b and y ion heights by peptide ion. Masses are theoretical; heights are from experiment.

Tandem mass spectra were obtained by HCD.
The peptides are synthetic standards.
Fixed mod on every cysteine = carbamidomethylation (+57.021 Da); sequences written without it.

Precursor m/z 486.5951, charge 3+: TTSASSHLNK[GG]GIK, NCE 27
(147.113,2%) <y_1>
(203.103,13%) <b_2>
(317.218,2%) <y_3>
(462.275,3%) <y_7 2+>
(505.791,3%) <y_8 2+>
(549.307,10%) <y_9 2+>
(584.825,12%) <y_10 2+>
(628.341,100%) <y_11 2+>
(673.399,4%) <y_5>
(678.865,16%) <y_12 2+>
(786.483,4%) <y_6>
(923.542,1%) <y_7>

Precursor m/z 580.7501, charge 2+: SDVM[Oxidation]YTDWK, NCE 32
(147.113,26%) <y_1>
(203.066,38%) <b_2>
(302.135,36%) <b_3>
(333.192,100%) <y_2>
(430.186,5%) <y_6 2+>
(448.219,21%) <y_3>
(449.170,16%) <b_4>
(479.721,12%) <y_7 2+>
(549.267,33%) <y_4>
(612.233,3%) <b_5>
(712.330,77%) <y_5>
(859.365,61%) <y_6>
(958.434,17%) <y_7>
(1073.461,3%) <y_8>

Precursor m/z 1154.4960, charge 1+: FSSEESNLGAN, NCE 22
(374.203,4%) <y_4>
(488.246,15%) <y_5>
(575.278,24%) <y_6>
(580.225,6%) <b_5>
(667.257,5%) <b_6>
(704.321,9%) <y_7>
(781.300,27%) <b_7>
(894.384,100%) <b_8>
(920.396,12%) <y_9>
(951.405,23%) <b_9>
(1022.443,81%) <b_10>

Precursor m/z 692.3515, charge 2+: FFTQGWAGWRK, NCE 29
(147.113,12%) <y_1>
(295.144,44%) <b_2>
(303.214,5%) <y_2>
(396.192,13%) <b_3>
(430.730,8%) <y_7 2+>
(494.759,12%) <y_8 2+>
(545.283,59%) <y_9 2+>
(546.315,32%) <y_4>
(581.272,4%) <b_5>
(617.352,42%) <y_5>
(618.817,38%) <y_10 2+>
(803.431,30%) <y_6>
(860.453,100%) <y_7>
(988.511,46%) <y_8>
(1089.559,72%) <y_9>
(1236.627,5%) <y_10>
(1237.590,6%) <b_10>

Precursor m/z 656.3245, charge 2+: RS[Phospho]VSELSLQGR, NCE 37
(175.119,92%) <y_1>
(232.140,33%) <y_2>
(324.107,33%) <b_2>
(360.199,26%) <y_3>
(473.283,22%) <y_4>
(560.315,52%) <y_5>
(673.399,87%) <y_6>
(752.334,5%) <b_6>
(802.442,32%) <y_7>
(839.366,5%) <b_7>
(889.474,96%) <y_8>
(988.542,100%) <y_9>

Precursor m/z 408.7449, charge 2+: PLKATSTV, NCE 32
(118.086,100%) <y_1>
(211.144,38%) <b_2>
(219.134,69%) <y_2>
(256.166,7%) <b_5 2+>
(299.682,3%) <b_6 2+>
(306.166,4%) <y_3>
(339.239,31%) <b_3>
(350.205,6%) <b_7 2+>
(360.219,2%) <y_7 2+>
(407.214,3%) <y_4>
(410.276,29%) <b_4>
(478.251,3%) <y_5>
(511.324,21%) <b_5>
(598.356,22%) <b_6>
(606.346,53%) <y_6>
(699.404,27%) <b_7>
(719.430,43%) <y_7>

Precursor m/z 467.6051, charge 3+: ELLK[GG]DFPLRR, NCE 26
(175.119,8%) <y_1>
(243.134,15%) <b_2>
(271.182,6%) <y_4 2+>
(344.716,100%) <y_5 2+>
(356.218,3%) <b_3>
(402.230,37%) <y_6 2+>
(523.299,57%) <y_7 2+>
(541.357,3%) <y_4>
(579.841,83%) <y_8 2+>
(636.383,14%) <y_9 2+>
(688.425,4%) <y_5>
(713.383,5%) <b_5>

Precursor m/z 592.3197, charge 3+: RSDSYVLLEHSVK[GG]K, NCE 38
(147.113,21%) <y_1>
(354.669,4%) <b_6 2+>
(356.709,15%) <y_5 2+>
(359.167,16%) <b_3>
(389.251,40%) <y_2>
(411.211,2%) <b_7 2+>
(421.230,3%) <y_6 2+>
(446.199,27%) <b_4>
(488.319,11%) <y_3>
(532.275,2%) <b_9 2+>
(575.351,35%) <y_4>
(600.804,10%) <b_10 2+>
(609.263,77%) <b_5>
(644.320,10%) <b_11 2+>
(708.331,100%) <b_6>
(712.410,31%) <y_5>
(821.415,70%) <b_7>
(841.453,14%) <y_6>
(934.499,20%) <b_8>
(954.537,12%) <y_7>
(1063.542,35%) <b_9>
(1067.621,8%) <y_8>